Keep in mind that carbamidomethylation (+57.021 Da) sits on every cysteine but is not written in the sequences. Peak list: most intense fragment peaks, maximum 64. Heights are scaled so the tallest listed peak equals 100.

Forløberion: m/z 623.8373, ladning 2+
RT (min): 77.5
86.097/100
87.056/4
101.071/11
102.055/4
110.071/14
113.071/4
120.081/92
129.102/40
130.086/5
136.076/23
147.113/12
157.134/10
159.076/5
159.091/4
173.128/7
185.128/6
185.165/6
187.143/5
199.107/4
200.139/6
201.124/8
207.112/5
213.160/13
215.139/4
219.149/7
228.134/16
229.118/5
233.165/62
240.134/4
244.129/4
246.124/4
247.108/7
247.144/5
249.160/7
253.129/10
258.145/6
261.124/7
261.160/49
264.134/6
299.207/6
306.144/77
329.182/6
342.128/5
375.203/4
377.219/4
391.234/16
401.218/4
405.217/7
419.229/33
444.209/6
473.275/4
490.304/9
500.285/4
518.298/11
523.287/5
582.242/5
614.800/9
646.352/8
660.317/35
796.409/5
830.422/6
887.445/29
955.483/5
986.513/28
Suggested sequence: IFVGGLPEDATK - 90%
Mods: none
Mass error: -0.4 ppm
Bond coverage: 5 of 11
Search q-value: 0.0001
Source protein: RRM domain-containing protein (NEMVEDRAFT_v1g119483, A7SIF0)
Location: 110-121
Observed mass: 1245.660 Da
Order taken from the database: I1-F2, G5-L6, P7-T11
Peak annotations: imm(L/I) (86.10); imm(E) (102.06); imm(F) (120.08); y1-18 (129.10); y1-17 (130.09); y1 (147.11); internal FV-28 (219.15); internal GGL (228.13); a2 (233.17); internal FV (247.14); b2 (261.16); internal PED (342.13); y6 (660.32); y8 (830.42); y9 (887.45); y10 (986.51)

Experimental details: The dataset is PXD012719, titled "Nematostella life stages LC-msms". The sample was prepared from Nematostella vectensis. The protease used was trypsin. Acquisition details: instrument Q Exactive, fragmentation HCD.